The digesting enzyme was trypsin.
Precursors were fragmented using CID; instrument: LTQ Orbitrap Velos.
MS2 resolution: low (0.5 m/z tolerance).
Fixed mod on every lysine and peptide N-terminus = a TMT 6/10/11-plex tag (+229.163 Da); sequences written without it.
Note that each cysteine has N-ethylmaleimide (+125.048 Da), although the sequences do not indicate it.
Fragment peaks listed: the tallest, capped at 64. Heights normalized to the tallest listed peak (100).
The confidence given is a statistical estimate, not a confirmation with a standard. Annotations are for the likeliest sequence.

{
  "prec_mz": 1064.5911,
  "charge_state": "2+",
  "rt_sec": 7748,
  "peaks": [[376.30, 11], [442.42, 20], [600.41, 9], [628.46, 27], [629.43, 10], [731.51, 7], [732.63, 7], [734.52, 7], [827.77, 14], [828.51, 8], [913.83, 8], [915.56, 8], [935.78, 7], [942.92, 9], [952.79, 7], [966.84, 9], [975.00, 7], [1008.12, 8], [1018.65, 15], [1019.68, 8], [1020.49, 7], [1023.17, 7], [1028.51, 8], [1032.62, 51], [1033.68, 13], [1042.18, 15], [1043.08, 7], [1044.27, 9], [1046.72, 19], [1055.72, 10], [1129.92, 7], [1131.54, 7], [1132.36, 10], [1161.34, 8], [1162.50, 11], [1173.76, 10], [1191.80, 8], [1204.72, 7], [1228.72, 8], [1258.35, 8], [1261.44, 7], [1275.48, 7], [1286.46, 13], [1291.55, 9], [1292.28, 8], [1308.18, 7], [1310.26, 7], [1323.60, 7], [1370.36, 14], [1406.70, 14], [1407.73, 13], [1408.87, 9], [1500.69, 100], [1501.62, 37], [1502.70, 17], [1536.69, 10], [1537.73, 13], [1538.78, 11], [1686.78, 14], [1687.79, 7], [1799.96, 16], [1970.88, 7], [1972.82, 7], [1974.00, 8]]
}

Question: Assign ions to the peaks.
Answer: {"376.30": "y1", "442.42": "b2", "600.41": "a3", "628.46": "b3", "629.43": "b3 isotope", "734.52": "y4", "966.84": "b6", "1055.72": "precursor-H2O++", "1162.50": "y7", "1275.48": "y8", "1323.60": "b8", "1500.69": "y10", "1501.62": "y10 isotope", "1686.78": "y11", "1687.79": "y11 isotope", "1799.96": "y12"}

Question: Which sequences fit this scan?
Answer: VLWPQLCEALNMK (99%)

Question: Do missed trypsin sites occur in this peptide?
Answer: None.